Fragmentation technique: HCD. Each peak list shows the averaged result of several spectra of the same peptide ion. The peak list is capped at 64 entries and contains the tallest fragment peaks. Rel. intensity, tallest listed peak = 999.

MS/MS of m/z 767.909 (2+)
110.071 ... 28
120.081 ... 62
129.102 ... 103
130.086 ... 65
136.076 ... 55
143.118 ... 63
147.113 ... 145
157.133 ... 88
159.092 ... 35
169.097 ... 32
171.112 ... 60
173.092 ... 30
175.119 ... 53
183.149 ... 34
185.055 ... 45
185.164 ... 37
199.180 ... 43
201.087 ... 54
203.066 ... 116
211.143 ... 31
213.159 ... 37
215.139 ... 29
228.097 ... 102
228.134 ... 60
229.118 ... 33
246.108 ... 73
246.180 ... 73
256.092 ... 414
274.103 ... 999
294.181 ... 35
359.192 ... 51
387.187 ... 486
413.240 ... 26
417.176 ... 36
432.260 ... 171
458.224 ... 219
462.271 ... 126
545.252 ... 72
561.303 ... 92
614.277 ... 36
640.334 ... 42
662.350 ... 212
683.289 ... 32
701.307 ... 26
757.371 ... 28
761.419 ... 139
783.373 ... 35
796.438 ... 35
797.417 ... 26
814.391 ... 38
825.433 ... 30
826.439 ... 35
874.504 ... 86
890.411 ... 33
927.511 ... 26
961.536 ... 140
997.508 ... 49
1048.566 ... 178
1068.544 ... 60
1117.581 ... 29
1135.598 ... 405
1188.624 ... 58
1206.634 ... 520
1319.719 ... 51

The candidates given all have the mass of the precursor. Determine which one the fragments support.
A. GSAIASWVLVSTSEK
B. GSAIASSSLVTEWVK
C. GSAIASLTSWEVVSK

Result: B, GSAIASSSLVTEWVK. b and y ions matched: 5 for A, 12 for B and 6 for C.

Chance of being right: 99%
What each peak is: y1-H2O+ 129.102, y1-NH3+ 130.086, y1+ 147.113, imm(W) 159.092, int(ASS-H2O) 228.097, int(ASS) 246.108, y2+ 246.180, int(IASS) 359.192, int(TEW) 417.176, y3+ 432.260, y4+ 561.303, y5+ 662.350, y6+ 761.419, y7+ 874.504, y8+ 961.536, y9+ 1048.566, y10-H2O+ 1117.581, y10+ 1135.598, y11-H2O+ 1188.624, y11+ 1206.634, y12+ 1319.719